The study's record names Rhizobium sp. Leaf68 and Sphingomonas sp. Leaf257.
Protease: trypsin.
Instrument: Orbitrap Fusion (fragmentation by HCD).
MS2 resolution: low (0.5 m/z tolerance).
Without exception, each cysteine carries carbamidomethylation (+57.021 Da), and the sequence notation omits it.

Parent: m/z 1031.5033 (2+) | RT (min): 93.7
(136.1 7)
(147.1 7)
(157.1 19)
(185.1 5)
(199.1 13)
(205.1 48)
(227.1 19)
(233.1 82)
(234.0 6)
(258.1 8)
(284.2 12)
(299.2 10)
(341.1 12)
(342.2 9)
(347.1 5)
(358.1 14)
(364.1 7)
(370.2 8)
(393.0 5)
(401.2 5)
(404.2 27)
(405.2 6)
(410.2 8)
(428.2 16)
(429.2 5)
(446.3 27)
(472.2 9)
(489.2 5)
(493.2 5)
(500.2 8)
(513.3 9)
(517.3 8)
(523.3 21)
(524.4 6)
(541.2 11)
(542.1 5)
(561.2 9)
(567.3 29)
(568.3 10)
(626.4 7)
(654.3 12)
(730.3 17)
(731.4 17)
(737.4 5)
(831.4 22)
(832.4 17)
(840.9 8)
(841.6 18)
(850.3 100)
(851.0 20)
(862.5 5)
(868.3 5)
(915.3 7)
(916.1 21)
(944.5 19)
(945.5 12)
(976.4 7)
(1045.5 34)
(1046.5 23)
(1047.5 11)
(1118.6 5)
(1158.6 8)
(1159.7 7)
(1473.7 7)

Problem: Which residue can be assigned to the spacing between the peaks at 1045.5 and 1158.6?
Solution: The difference is 113.1, which corresponds to leucine or isoleucine (L/I), residue mass 113.1.

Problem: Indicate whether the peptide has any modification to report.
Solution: No, none to report.

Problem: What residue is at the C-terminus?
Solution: Residue: lysine (K).

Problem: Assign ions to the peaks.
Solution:
136.1	imm(Y)
147.1	y1
205.1	a2
233.1	b2
258.1	y2-H2O
364.1	b3
404.2	y4
405.2	y4 iso1
523.3	y9²⁺
567.3	y5
568.3	y5 iso1
730.3	y6
831.4	y7
850.3	y16²⁺
915.3	y17²⁺
944.5	y8
945.5	y8 iso1
1045.5	y9
1046.5	y9 iso1
1118.6	b11
1158.6	y10
1159.7	y10 iso1

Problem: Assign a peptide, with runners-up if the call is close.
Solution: TMMPEGGSILTLTYYGAEK (fairly high)